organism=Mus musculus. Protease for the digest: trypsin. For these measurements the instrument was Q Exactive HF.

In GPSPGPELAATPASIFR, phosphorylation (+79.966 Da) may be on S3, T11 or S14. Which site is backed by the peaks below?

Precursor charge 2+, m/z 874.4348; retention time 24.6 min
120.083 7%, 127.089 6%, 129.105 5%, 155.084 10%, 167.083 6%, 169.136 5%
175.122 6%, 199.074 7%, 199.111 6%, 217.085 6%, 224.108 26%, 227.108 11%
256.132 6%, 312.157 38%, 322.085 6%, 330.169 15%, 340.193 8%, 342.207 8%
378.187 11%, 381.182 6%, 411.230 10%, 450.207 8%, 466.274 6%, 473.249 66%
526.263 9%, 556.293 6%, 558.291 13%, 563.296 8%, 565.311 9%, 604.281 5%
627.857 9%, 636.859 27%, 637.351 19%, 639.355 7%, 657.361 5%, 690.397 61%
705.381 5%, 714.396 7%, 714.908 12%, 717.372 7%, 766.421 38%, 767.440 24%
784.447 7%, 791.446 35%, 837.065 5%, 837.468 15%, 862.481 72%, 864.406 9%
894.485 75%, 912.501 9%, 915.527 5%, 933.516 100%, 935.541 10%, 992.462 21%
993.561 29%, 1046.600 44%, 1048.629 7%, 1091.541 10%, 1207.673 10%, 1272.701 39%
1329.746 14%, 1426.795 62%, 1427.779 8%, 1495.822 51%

Judged by y8 at 862.481, y9 at 933.516 and y14 at 1426.795, the fit is to S3 and not to T11. What is seen for y8 at 862.481, y9 at 933.516 and y14 at 1426.795 fits S3 and does not fit S14. S3 carries the modification: GPS[Phospho]PGPELAATPASIFR.

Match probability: 0.90
Annotated peaks:
y1 175.12
y6 690.40
y7 791.45
y8 862.48
y9 933.52
y10 1046.60
y12 1272.70
y12(2+) 636.86
y13 1329.75
y14 1426.80
b2 155.08
b3 322.09
y9-H2O 915.53
y12-H2O(2+) 627.86
y14-NH3(2+) 705.38
y15-H3PO4 1495.82
b3-H3PO4 224.11
b7-H3PO4 604.28
b8-H3PO4 717.37
a2 127.09
internal PAS 256.13
internal PGPE 381.18
imm. F 120.08